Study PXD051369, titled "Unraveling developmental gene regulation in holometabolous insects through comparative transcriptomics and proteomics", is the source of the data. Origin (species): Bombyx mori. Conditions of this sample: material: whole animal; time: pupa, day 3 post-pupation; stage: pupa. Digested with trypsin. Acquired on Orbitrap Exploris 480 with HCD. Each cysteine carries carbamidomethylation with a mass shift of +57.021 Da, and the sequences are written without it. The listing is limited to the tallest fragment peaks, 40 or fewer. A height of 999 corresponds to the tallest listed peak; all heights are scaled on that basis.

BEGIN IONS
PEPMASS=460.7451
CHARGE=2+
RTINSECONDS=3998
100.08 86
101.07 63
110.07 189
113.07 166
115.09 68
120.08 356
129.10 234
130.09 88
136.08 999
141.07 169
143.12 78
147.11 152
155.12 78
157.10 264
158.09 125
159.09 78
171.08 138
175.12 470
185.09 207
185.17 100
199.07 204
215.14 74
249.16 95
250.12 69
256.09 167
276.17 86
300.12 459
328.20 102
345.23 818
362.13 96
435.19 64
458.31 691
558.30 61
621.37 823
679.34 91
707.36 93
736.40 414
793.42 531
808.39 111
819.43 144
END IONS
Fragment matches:
175.12,y1
345.23,y3
458.31,y4
621.37,y5
736.40,y6
793.42,y7
185.09,b2
300.12,b3
158.09,y1-NH3
328.20,y3-NH3
100.08,a1
157.10,a2
136.08,imm Y
Best match: [+26.0157]-TGDYIGLR
Probability: 80%
Observed mass: 919.476 Da